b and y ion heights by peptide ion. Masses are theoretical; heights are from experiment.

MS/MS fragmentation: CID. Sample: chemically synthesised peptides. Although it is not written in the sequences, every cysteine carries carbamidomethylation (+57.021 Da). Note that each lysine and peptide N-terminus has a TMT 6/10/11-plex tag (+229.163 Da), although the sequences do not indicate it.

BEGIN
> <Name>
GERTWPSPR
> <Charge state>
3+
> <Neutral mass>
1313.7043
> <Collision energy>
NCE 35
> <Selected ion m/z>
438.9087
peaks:
(175.119 12) y1+
(228.632 11) y4++
(272.172 16) y2+
(287.192 42) b1+
(337.195 16) b4++
(359.204 9) y3+
(416.234 34) b2+
(430.235 11) b5++
(450.246 27) y7++
(456.257 100) y4+
(478.761 7) b6++
(522.277 55) b7++
(570.804 25) b8++
(572.335 7) b3+
(642.336 18) y5+
(743.383 15) y6+
(859.462 1) b5+
END

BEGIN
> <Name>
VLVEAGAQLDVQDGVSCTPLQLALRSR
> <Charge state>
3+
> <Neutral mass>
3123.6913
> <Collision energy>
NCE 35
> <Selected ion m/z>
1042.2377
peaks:
(329.239 3) b1+
(442.323 4) b2+
(527.330 2) y9++
(541.391 5) b3+
(670.434 8) b4+
(701.385 1) y12++
(741.471 5) b5+
(779.430 100) y14++
(798.492 4) b6+
(836.944 2) y15++
(869.529 4) b7+
(950.507 46) y17++
(997.588 7) b8+
(1008.021 3) y18++
(1053.653 1) y9+
(1064.563 2) y19++
(1110.672 4) b9+
(1128.592 1) y20++
(1164.110 3) y21++
(1192.621 10) y22++
(1225.699 18) b10+
(1228.140 14) y23++
(1292.661 12) y24++
(1324.767 4) b11+
(1342.195 16) y25++
(1398.737 12) y26++
(1401.763 2) y12+
(1452.826 2) b12+
(1475.797 3) b26++
(1557.853 5) y14+
(1567.853 25) b13+
(1723.943 1) b15+
END

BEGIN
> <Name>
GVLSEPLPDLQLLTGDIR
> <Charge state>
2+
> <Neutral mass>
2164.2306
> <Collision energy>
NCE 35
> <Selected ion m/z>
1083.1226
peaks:
(386.260 21) b2+
(460.251 1) y4+
(499.344 22) b3+
(561.299 3) y5+
(586.376 23) b4+
(674.383 4) y6+
(715.419 73) b5+
(787.467 6) y7+
(812.472 9) b6+
(915.526 4) y8+
(925.556 38) b7+
(1028.610 72) y9+
(1137.635 50) b9+
(1143.637 2) y10+
(1240.690 36) y11+
(1250.719 6) b10+
(1353.774 4) y12+
(1378.778 5) b11+
(1450.826 100) y13+
(1491.862 7) b12+
(1579.869 9) y14+
(1604.946 6) b13+
(1666.901 22) y15+
(1705.994 4) b14+
(1763.015 2) b15+
(1779.985 15) y16+
(1878.042 48) b16+
(1879.053 38) y17+
(1991.126 3) b17+
END

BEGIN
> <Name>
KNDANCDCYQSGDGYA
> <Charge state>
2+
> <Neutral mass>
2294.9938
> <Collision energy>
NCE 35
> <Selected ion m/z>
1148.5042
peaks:
(587.428 2) b1+
(701.471 1) b2+
(718.837 2) b8++
(800.368 4) b9++
(816.498 19) b3+
(864.398 15) b10++
(887.535 2) b4+
(907.914 5) b11++
(936.424 7) b12++
(993.938 100) b13++
(1001.578 3) b5+
(1020.373 2) y9+
(1022.449 5) b14++
(1103.980 17) b15++
(1276.636 15) b7+
(1436.666 1) b8+
(1480.510 2) y13+
(1599.730 3) b9+
(1727.788 2) b10+
END

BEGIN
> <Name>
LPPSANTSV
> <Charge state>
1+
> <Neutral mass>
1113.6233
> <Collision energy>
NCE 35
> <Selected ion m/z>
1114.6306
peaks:
(343.254 1) b1+
(624.392 1) b4+
(675.331 2) y7+
(695.429 2) b5+
(772.384 100) y8+
(809.472 3) b6+
(910.520 3) b7+
(997.552 4) b8+
END

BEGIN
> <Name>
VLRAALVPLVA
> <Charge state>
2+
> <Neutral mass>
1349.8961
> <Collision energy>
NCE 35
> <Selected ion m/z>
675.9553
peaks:
(370.753 2) b5++
(399.260 10) y4+
(427.295 5) b6++
(476.829 21) b7++
(498.329 1) y5+
(511.840 1) y10++
(525.355 19) b8++
(581.897 88) b9++
(631.432 100) b10++
(740.498 1) b5+
(853.582 6) b6+
(952.651 52) b7+
(1022.672 2) y10+
(1162.787 9) b9+
END

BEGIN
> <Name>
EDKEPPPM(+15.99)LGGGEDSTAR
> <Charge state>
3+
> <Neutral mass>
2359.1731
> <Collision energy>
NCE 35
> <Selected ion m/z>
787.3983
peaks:
(416.252 12) b3++
(434.236 31) y4+
(474.240 31) b2+
(480.774 100) b4++
(529.300 31) b5++
(549.263 6) y5+
(577.827 25) b6++
(603.775 6) y12++
(626.353 6) b7++
(652.301 12) y13++
(699.871 12) b8++
(700.827 50) y14++
(735.327 12) y7+
(756.413 31) b9++
(765.349 31) y15++
(849.370 25) y9+
(943.978 19) y16++
(960.540 62) b4+
(962.454 12) y10+
(963.980 25) b14++
(1057.593 12) b5+
(1093.538 6) b17++
(1206.542 12) y12+
(1400.647 25) y14+
END

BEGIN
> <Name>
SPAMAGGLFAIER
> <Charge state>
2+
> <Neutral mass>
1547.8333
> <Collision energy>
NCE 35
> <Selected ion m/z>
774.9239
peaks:
(304.162 2) y2+
(317.202 33) b1+
(414.255 1) b2+
(417.246 2) y3+
(485.292 10) b3+
(488.283 4) y4+
(616.333 19) b4+
(635.351 7) y5+
(687.370 15) b5+
(744.391 9) b6+
(748.435 3) y6+
(801.413 16) b7+
(805.457 7) y7+
(862.478 23) y8+
(914.497 15) b8+
(933.515 20) y9+
(1061.565 10) b9+
(1064.556 11) y10+
(1132.602 12) b10+
(1135.593 5) y11+
(1232.646 100) y12+
(1245.686 8) b11+
(1374.729 18) b12+
END

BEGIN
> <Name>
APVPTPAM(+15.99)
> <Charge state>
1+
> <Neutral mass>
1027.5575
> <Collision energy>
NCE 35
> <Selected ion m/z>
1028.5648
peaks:
(301.207 7) b1+
(334.143 16) y3+
(398.260 8) b2+
(497.328 100) b3+
(532.244 40) y5+
(594.381 2) b4+
(631.312 1) y6+
(695.429 84) b5+
(728.365 64) y7+
(863.519 44) b7+
END